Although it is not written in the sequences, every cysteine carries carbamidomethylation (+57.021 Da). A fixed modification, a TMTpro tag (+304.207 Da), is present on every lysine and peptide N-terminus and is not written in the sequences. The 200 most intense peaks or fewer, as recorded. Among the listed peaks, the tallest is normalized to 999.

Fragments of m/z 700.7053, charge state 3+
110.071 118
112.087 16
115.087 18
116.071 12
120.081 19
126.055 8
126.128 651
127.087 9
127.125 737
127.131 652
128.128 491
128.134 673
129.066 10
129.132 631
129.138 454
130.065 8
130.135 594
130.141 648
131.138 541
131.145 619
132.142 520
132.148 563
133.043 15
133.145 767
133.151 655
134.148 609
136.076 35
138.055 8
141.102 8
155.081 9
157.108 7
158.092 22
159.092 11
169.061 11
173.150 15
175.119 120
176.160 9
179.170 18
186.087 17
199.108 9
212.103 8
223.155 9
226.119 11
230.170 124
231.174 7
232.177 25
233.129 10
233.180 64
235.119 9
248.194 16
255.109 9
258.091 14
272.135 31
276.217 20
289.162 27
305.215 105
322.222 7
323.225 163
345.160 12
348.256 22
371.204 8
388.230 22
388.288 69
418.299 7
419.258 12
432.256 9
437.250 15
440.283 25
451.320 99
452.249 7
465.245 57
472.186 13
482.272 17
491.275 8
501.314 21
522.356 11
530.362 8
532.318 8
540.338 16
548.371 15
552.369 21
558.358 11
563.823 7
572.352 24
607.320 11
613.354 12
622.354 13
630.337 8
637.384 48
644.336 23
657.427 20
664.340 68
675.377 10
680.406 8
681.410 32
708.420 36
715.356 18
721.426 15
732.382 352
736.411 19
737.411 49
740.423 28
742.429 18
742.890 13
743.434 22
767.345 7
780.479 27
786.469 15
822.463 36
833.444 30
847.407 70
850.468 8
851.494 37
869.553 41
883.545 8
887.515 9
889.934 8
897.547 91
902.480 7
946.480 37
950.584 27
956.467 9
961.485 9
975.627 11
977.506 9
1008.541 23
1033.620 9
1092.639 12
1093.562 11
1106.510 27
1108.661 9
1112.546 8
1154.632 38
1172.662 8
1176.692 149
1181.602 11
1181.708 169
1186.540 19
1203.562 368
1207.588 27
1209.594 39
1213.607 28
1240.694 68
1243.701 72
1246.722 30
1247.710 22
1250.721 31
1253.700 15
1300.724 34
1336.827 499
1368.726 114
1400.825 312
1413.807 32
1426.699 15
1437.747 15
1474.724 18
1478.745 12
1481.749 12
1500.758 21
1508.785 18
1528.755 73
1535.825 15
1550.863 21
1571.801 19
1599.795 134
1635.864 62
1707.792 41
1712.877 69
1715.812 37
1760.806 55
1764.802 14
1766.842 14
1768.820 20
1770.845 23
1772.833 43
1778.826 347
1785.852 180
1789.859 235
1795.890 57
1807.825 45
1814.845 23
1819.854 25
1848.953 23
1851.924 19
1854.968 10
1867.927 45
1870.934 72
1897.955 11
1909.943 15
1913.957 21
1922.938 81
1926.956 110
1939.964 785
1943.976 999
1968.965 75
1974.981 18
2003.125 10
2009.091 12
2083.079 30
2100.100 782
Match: CKPCVDCALVNR
Reliability: confident, 99%
Chemical formula: C75[13C]14H152N22[15N]4O25S3 | Calculated monoisotopic mass: 2099.0935 Da | Precursor error: +0.3 ppm | Share of listed intensity explained: 64% | From protein: RCG52183 (Tnfrsf19, A0A9K3Y7S7) | Species: Rattus norvegicus | Measured neutral mass: 2099.094 Da
Labelled peaks: 175.119 (y1); 289.162 (y2); 388.230 (y3); 501.314 (y4); 572.352 (y5); 732.382 (y6); 847.407 (y7); 946.480 (y8); 1106.510 (y9); 1203.562 (y10); 1635.864 (y11); 465.245 (b1); 897.547 (b2); 1154.632 (b4); 1253.700 (b5); 1368.726 (b6); 1528.755 (b7); 1599.795 (b8); 1712.877 (b9); 157.108 (y1-H2O); 158.092 (y1-NH3); 272.135 (y2-NH3); 371.204 (y3-NH3); 715.356 (y6-NH3); 1186.540 (y10-NH3); 437.250 (a1); 869.553 (a2); 1500.758 (a7); 1571.801 (a8); 2100.100 (p); 112.087 (immonium R-NH3); 133.043 (immonium C(cam)); 305.215 (cleaved tag); 126.128 (reporter); 127.125 (reporter); 127.131 (reporter); 128.128 (reporter); 128.134 (reporter); 129.132 (reporter); 129.138 (reporter); 130.135 (reporter); 130.141 (reporter); 131.138 (reporter); 131.145 (reporter); 132.142 (reporter); 132.148 (reporter); 133.145 (reporter); 133.151 (reporter); 134.148 (reporter)

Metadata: Organism: Rattus norvegicus. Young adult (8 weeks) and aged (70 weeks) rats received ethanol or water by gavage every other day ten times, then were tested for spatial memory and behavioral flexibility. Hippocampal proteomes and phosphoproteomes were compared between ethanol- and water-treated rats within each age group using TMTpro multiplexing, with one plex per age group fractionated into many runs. Sample details: material: hippocampus; time: young adult (8 weeks old at start); tmt mix: ethanol gavage and water gavage rats; fraction: 9. Enzyme used for proteolysis: trypsin. MS used: Q Exactive HF.